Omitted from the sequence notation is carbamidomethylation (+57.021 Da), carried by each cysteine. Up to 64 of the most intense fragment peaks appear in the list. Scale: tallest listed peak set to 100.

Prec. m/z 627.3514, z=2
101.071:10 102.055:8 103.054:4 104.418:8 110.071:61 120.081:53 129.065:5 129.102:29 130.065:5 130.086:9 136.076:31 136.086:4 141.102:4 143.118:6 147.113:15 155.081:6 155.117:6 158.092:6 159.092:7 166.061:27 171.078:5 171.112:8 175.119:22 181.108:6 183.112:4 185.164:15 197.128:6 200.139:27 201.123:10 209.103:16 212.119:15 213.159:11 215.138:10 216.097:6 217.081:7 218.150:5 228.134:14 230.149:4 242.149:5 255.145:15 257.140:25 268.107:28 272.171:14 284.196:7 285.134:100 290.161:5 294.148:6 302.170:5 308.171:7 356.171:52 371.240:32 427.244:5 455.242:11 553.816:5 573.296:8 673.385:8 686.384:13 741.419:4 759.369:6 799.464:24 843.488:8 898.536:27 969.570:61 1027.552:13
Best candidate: FHAVILSDVPR 0.99
Modified residues: none
Calculated monoisotopic mass: 1252.6928 Da
Error: -3.6 ppm
Cleavages seen: 9 of 10
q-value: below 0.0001
Protein match: ATPase, AFG1 family (L490_3434, A0ABR4RDR3)
Order not fixed by the main ion series: S7-D8
Peak annotations: 110.071 imm H | 120.081 imm F | 143.118 AV-28 internal | 158.092 y1-17 | 171.112 AV internal | 175.119 y1 | 181.108 HA-28 internal | 183.112 LS-18 internal | 185.164 VI-28 internal | 197.128 VP internal | 201.123 LS internal | 209.103 HA internal | 213.159 VI internal | 255.145 y2-17 | 257.140 a2 | 272.171 y2 | 284.196 AVI internal | 285.134 b2 | 308.171 HAV internal | 356.171 b3 | 371.240 y3 | 427.244 a4 | 455.242 b4 | 553.816 y10^2+ | 573.296 y5 | 686.384 y6 | 799.464 y7 | 898.536 y8 | 969.570 y9

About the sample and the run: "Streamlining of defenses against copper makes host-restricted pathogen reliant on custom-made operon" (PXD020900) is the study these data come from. The specimen is from Bordetella bronchiseptica. Sample details: material: cells; medium: Stainer-Scholte medium. The proteins were cleaved with trypsin. The instrument in this experiment was Q Exactive.